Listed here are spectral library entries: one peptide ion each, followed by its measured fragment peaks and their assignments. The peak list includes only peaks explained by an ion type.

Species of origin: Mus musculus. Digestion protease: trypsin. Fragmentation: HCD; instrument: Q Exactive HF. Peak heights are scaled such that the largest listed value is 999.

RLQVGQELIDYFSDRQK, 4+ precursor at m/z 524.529
[101.071,276] (imm(Q))
[102.055,152] (imm(E))
[120.081,254] (imm(F))
[129.102,278] (y1-H2O)
[130.087,197] (y1-NH3)
[136.076,187] (imm(Y))
[147.113,272] (y1)
[199.630,139] (b3(2+))
[270.193,205] (b2)
[390.705,92] (y6(2+))
[398.251,999] (b3)
[431.272,135] (y3)
[469.325,250] (a4)
[472.233,222] (y7(2+))
[497.320,334] (b4)
[529.749,317] (y8(2+))
[554.342,369] (b5)
[586.289,394] (y9(2+))
[633.330,269] (y5)
[642.835,196] (y10(2+))
[682.401,210] (b6)
[698.345,96] (y11-H2O(2+))
[707.353,176] (y11(2+))
[780.399,382] (y6)
[811.439,212] (b7)
[943.467,233] (y7)
[1041.455,92] (y8-NH3)
[1058.487,347] (y8)
[1171.569,130] (y9)
Match probability: 99%

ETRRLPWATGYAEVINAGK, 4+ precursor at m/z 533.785
[102.055,353] (a1)
[129.102,434] (y1-H2O)
[130.086,243] (y1-NH3)
[136.076,594] (imm(Y))
[147.113,435] (y1)
[186.124,98] (y2-H2O)
[201.088,149] (internal AE)
[204.134,242] (y2)
[228.135,112] (internal IN)
[275.171,292] (y3)
[372.187,128] (y4-NH3)
[389.214,540] (y4)
[502.751,89] (y10-NH3(2+))
[584.814,740] (b10(2+))
[601.364,443] (y6)
[666.346,955] (b11(2+))
[701.863,641] (b12(2+))
[730.410,162] (y7)
[766.385,999] (b13(2+))
[815.922,90] (b14(2+))
Match probability: 99%

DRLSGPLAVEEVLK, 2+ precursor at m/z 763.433
[102.055,240] (imm(E))
[129.102,813] (y1-H2O)
[130.086,583] (y1-NH3)
[147.113,999] (y1)
[260.197,694] (y2)
[359.267,194] (y3)
[405.728,323] (b8(2+))
[455.263,252] (b9(2+))
[519.778,305] (b10(2+))
[584.307,253] (b11(2+))
[705.923,372] (y13(2+))
[739.412,158] (b7)
[810.450,502] (b8)
[909.522,270] (b9)
[1038.555,334] (b10)
[1167.600,640] (b11)
[1266.673,482] (b12)
[1379.747,316] (b13)
Match probability: 95%
Other possibilities: DLRSGPLAVEEVLK [5%]